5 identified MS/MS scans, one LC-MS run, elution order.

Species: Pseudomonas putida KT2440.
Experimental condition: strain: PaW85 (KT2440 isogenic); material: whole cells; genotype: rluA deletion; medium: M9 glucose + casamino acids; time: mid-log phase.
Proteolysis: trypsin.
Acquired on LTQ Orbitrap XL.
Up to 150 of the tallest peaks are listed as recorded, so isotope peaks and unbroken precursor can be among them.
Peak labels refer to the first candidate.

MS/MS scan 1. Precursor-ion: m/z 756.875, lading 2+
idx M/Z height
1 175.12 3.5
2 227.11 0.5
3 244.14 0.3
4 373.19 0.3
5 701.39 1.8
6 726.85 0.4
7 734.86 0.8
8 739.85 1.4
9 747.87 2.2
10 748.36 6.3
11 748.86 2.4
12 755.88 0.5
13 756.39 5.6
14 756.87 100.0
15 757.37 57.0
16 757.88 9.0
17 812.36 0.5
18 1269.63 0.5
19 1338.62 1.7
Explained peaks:
| m/z | ion |
|---|---|
| 175.12 | y1 |
| 701.39 | y6 |
| 1269.63 | y10 |
| 244.14 | b2 |
| 373.19 | b3 |
| 812.36 | b6 |
| 1338.62 | b11 |
| 227.11 | b2-NH3 |
| 747.87 | p-H2O(2+) |
| 748.36 | p-NH3(2+) |
| 756.87 | p(2+) |
| 748.86 | p-NH3(2+) 13C |
| 757.37 | p(2+) 13C |
| 757.88 | p(2+) 13C2 |
Proposed sequence: SREFYEKPTAER [0.90]
Mods: none
Bonds covered: 4 of 11
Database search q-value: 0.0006
Protein match: Small ribosomal subunit protein bS21 (rpsU, P0A165)
Position in protein: 34-45
Neutral mass: 1511.735 Da

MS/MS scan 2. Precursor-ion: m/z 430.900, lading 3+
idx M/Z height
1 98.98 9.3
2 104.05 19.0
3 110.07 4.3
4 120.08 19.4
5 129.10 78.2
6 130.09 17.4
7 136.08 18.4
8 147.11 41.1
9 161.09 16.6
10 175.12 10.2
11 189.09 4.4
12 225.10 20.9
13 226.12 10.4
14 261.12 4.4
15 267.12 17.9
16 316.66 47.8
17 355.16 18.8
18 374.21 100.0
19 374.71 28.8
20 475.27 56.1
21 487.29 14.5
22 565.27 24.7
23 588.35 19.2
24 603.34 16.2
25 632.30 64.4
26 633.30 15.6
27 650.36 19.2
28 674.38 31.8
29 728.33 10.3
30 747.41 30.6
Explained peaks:
| m/z | ion |
|---|---|
| 147.11 | y1 |
| 632.30 | y5 |
| 316.66 | y5(2+) |
| 475.27 | b4 |
| 588.35 | b5 |
| 129.10 | y1-H2O |
| 130.09 | y1-NH3 |
| 355.16 | int(PQE) |
| 104.05 | imm M |
| 120.08 | imm F |
| 633.30 | y5 13C |
Proposed sequence: KAQFLAPQEMK [0.90]
Mods: none
Bonds covered: 4 of 10
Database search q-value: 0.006
Protein match: 2-dehydro-3-deoxyphosphooctonate aldolase 1 (kdsA1, Q88MG0)
Position in protein: 139-149
Neutral mass: 1289.678 Da

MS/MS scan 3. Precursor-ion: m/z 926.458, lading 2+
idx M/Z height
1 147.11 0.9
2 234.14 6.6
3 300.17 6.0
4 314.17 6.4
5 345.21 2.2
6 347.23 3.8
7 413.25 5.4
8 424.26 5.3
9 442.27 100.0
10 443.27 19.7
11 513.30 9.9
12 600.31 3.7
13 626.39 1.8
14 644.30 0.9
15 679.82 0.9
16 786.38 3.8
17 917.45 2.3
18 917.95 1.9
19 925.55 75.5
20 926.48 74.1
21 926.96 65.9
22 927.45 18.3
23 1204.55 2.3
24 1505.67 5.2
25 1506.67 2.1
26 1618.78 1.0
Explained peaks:
| m/z | ion |
|---|---|
| 147.11 | y1 |
| 234.14 | y2 |
| 347.23 | y3 |
| 600.31 | b5 |
| 786.38 | b7 |
| 1204.55 | b11 |
| 1505.67 | b14 |
| 1618.78 | b15 |
| 644.30 | b12-H2O(2+) |
| 679.82 | b13-H2O(2+) |
| 917.45 | p-H2O(2+) |
| 917.95 | p-H2O(2+) 13C |
| 1506.67 | b14 13C |
Proposed sequence: SRIQDADFAAETAELSK [0.90]
Mods: none
Bonds covered: 6 of 16
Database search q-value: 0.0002
Protein match: Flagellin (fliC, Q88ES5)
Position in protein: 644-660
Neutral mass: 1850.901 Da

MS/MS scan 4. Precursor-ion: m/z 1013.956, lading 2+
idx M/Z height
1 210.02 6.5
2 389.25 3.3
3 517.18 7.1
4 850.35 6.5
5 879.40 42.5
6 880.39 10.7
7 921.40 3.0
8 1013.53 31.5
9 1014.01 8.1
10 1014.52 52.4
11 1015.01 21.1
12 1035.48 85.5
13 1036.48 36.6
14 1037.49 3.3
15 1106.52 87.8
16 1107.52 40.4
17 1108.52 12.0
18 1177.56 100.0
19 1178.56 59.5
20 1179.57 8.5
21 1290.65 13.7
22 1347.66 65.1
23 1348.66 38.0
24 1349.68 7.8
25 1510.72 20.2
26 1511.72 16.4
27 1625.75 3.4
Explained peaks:
| m/z | ion |
|---|---|
| 389.25 | y3 |
| 879.40 | y7 |
| 1035.48 | y9 |
| 1106.52 | y10 |
| 1177.56 | y11 |
| 1290.65 | y12 |
| 1347.66 | y13 |
| 1510.72 | y14 |
| 1625.75 | y15 |
| 517.18 | b5 |
| 850.35 | b8 |
| 921.40 | b9 |
| 1036.48 | y9 13C |
| 1037.49 | y9 13C2 |
| 1107.52 | y10 13C |
| 1108.52 | y10 13C2 |
| 1178.56 | y11 13C |
| 1179.57 | y11 13C2 |
| 1348.66 | y13 13C |
| 1511.72 | y14 13C |
Proposed sequence: ANDTDYGLAAGVC[Carbamidomethyl]TNDITR [0.99]
Mods: carbamidomethylation on C13
Bonds covered: 9 of 18
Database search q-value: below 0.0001
Protein match: Betaine aldehyde dehydrogenase (betB, Q88CW7)
Position in protein: 408-426
Neutral mass: 2025.897 Da

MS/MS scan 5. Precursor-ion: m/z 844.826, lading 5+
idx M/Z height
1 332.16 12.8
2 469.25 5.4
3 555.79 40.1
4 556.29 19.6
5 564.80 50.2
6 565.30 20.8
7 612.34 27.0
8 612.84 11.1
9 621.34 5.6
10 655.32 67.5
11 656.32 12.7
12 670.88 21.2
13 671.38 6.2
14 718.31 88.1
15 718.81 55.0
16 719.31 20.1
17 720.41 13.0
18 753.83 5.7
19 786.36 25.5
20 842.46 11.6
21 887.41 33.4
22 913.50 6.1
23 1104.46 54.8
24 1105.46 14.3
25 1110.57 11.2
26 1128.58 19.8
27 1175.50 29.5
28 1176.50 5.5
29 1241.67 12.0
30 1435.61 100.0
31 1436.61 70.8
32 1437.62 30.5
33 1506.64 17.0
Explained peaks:
| m/z | ion |
|---|---|
| 469.25 | y3 |
| 655.32 | y5 |
| 786.36 | y6 |
| 887.41 | y7 |
| 1104.46 | y9 |
| 1175.50 | y10 |
| 1435.61 | y12 |
| 718.31 | y12(2+) |
| 1506.64 | y13 |
| 753.83 | y13(2+) |
| 842.46 | b8 |
| 913.50 | b9 |
| 1128.58 | b11 |
| 564.80 | b11(2+) |
| 1241.67 | b12 |
| 621.34 | b12(2+) |
| 670.88 | b13(2+) |
| 720.41 | b14(2+) |
| 1110.57 | b11-H2O |
| 555.79 | b11-H2O(2+) |
| 612.34 | b12-H2O(2+) |
| 332.16 | int(APY) |
| 556.29 | b11-H2O(2+) 13C |
| 565.30 | b11(2+) 13C |
| 612.84 | b12-H2O(2+) 13C |
| 656.32 | y5 13C |
| 671.38 | b13(2+) 13C |
| 718.81 | y12(2+) 13C |
| 719.31 | y12(2+) 13C2 |
| 1105.46 | y9 13C |
| 1176.50 | y10 13C |
| 1436.61 | y12 13C |
| 1437.62 | y12 13C2 |
Proposed sequence: KLEETGALANTIVVVASASESAALQFLAPYAGC[Carbamidomethyl]TMGEFFR [0.90]
Mods: carbamidomethylation on C33
Bonds covered: 14 of 39
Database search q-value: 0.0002
Protein match: ATP synthase subunit alpha (atpA, Q88BX2)
Position in protein: 212-251
Neutral mass: 4219.094 Da